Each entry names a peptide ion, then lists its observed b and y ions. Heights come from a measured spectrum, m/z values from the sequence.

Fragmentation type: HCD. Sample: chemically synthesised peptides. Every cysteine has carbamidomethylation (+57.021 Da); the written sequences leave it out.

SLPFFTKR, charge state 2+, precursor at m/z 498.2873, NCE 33
175.119 14 y1
201.123 9 b2
276.169 2 y4^2+
303.214 2 y2
349.703 5 y5^2+
398.229 100 y6^2+
404.262 9 y3
454.771 3 y7^2+
551.330 46 y4
698.398 41 y5
795.451 76 y6

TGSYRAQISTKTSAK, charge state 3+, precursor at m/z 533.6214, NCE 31
147.113 18 y1
159.076 35 b2
218.150 4 y2
246.108 5 b3
267.666 1 y5^2+
283.140 2 b5^2+
305.182 6 y3
318.190 4 y6^2+
361.706 10 y7^2+
382.688 16 b7^2+
406.230 16 y4
418.248 4 y8^2+
439.230 4 b8^2+
482.746 3 b9^2+
517.796 3 y10^2+
533.270 7 b10^2+
565.273 3 b5
595.846 8 y11^2+
635.372 19 y6
647.841 3 b12^2+
677.378 23 y12^2+
691.357 3 b13^2+
720.894 96 y13^2+
722.404 49 y7
726.876 4 b14^2+
749.405 100 y14^2+
764.369 29 b7
835.488 9 y8
877.453 8 b8
964.485 4 b9
1065.532 4 b10

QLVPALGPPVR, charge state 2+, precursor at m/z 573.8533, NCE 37
175.119 4 y1
242.150 21 b2
341.218 14 b3
403.748 5 y8^2+
468.293 8 y4
525.314 17 y5
638.398 14 y6
709.436 10 y7
806.488 100 y8
905.557 17 y9
1018.641 1 y10

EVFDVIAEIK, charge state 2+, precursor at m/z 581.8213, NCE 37
147.113 36 y1
229.118 44 b2
260.197 83 y2
376.187 6 b3
389.239 28 y3
460.277 100 y4
491.214 6 b4
573.361 92 y5
672.429 72 y6
787.456 83 y7
934.524 78 y8

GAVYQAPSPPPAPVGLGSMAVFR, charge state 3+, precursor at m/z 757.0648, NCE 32
129.066 5 b2
175.119 14 y1
228.134 31 b3
322.187 7 y2
384.197 2 y7^2+
391.198 10 b4
421.256 7 y3
492.293 17 y4
567.310 15 y11^2+
590.293 10 b6
623.333 14 y5
687.346 3 b7
699.882 29 y14^2+
710.365 28 y6
748.408 5 y15^2+
767.387 100 y7
880.471 20 y8
937.492 96 y9
968.484 2 b10
1036.561 18 y10
1133.614 32 y11
1136.573 12 b12
1204.651 5 y12
1301.703 18 y13
1398.756 19 y14

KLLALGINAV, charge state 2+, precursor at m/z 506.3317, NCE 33
118.086 55 y1
189.123 50 y2
242.186 8 b2
298.710 3 b6^2+
303.166 13 y3
355.270 23 b3
426.307 30 b4
447.792 14 b9^2+
473.272 1 y5
539.392 49 b5
586.356 2 y6
596.413 100 b6
709.497 75 b7
823.540 68 b8
894.577 26 b9

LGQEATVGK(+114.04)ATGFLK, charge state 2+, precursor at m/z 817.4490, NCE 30
147.113 16 y1
171.113 6 b2
260.197 13 y2
299.171 23 b3
407.265 5 y3
428.214 12 b4
464.287 13 y4
499.251 9 b5
565.334 17 y5
600.299 5 b6
636.372 26 y6
668.367 3 y12^2+
699.367 7 b7
732.396 4 y13^2+
760.907 19 y14^2+
878.509 13 y7
935.531 100 y8
998.527 5 b9
1034.599 44 y9
1135.647 58 y10
1206.684 42 y11
1335.727 19 y12

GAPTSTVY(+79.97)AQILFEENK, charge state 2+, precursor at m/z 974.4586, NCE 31
147.113 11 y1
226.119 12 b3
261.156 36 y2
327.166 12 b4
390.198 20 y3
519.241 58 y4
666.309 90 y5
779.393 100 y6
892.477 42 y7
910.429 31 y15^2+
928.381 21 b9
1020.536 21 y8
1091.573 49 y9
1334.603 62 y10
1433.671 31 y11
1534.719 28 y12
1621.751 8 y13

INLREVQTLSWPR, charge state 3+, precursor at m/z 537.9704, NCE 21
175.119 1 y1
228.134 11 b2
272.172 11 y2
273.145 3 y4^2+
313.685 1 b5^2+
329.687 6 y5^2+
363.219 5 b6^2+
380.211 5 y6^2+
427.248 25 b7^2+
444.240 3 y7^2+
458.251 18 y3
477.772 30 b8^2+
534.314 11 b9^2+
545.283 100 y4
577.830 8 b10^2+
626.362 5 b5
636.346 8 y10^2+
658.367 24 y5
692.888 26 y11^2+
725.430 13 b6
749.910 28 y12^2+
759.415 38 y6
853.489 10 b7
887.473 5 y7
954.537 16 b8
1154.653 1 b10